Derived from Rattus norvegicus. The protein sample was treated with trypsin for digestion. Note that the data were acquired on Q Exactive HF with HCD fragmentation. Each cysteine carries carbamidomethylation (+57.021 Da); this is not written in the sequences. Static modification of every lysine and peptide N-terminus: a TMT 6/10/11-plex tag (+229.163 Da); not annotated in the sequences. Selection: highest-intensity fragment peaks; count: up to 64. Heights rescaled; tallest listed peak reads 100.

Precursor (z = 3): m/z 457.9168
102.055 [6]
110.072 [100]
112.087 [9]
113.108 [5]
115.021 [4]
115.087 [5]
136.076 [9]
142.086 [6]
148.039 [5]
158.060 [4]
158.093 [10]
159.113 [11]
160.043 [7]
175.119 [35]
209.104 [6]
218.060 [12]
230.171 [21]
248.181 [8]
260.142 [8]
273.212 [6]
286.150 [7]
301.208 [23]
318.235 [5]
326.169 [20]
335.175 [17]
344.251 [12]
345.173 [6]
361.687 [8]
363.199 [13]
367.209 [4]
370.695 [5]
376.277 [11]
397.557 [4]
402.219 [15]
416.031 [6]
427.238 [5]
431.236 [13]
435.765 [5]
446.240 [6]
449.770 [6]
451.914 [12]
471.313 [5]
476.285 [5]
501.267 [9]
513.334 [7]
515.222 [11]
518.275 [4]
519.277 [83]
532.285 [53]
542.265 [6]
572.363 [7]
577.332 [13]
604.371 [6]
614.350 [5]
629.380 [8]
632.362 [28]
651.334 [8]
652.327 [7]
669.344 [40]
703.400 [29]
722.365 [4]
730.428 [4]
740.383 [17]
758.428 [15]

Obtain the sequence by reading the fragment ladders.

For the precursor at m/z 457.9168 in charge state 3+, the neutral mass is 1370.729 Da.

Starting from water plus a proton (19.018), the y series reads from the C-terminus:
y1 175.119: +156.101 = R
y3 431.236: +256.117 = a gap consistent with Q + Q
y4 532.285: +101.049 = T
y5 669.344: +137.059 = H
y6 740.383: +71.039 = A
The gap from the last y ion to the whole peptide (MH+) is 631.35, which corresponds to unidentified residues

Reading the b ions from the N-terminus, with a proton (1.007) as the start:
b1 301.208: +300.201 = A with the terminal +229.16
b(n) 519.277: +218.069 = maybe A + M(+15.99), or M + S; order not shown
b(n) 632.362: +113.085 = L/I
b(n) 703.400: +71.038 = A

That gives A[218.069 Da]LAHT[256.117 Da]R; these steps do not settle the rest. I and L are not distinguished.

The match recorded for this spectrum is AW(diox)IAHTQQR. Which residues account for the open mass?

The gap of 218.069 is W(diox), calculated 218.069.
The gap of 256.117 is QQ, calculated 256.117.
The whole peptide comes to 1370.726 Da, against 1370.729 measured.

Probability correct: 90%
Ions assigned: [(175.119, "y1"), (431.236, "y3"), (532.285, "y4"), (669.344, "y5"), (335.175, "y5(2+)"), (740.383, "y6"), (370.695, "y6(2+)"), (427.238, "y7(2+)"), (301.208, "b1"), (519.277, "b2"), (632.362, "b3"), (703.400, "b4"), (158.093, "y1-NH3"), (286.150, "y2-NH3"), (651.334, "y5-H2O"), (326.169, "y5-H2O(2+)"), (722.365, "y6-H2O"), (361.687, "y6-H2O(2+)"), (501.267, "b2-H2O"), (614.350, "b3-H2O"), (273.212, "a1"), (604.371, "a3"), (451.914, "precursor-H2O(3+)"), (209.104, "internal AH"), (110.072, "Imm-H"), (112.087, "Imm-R-NH3"), (230.171, "intact tag")]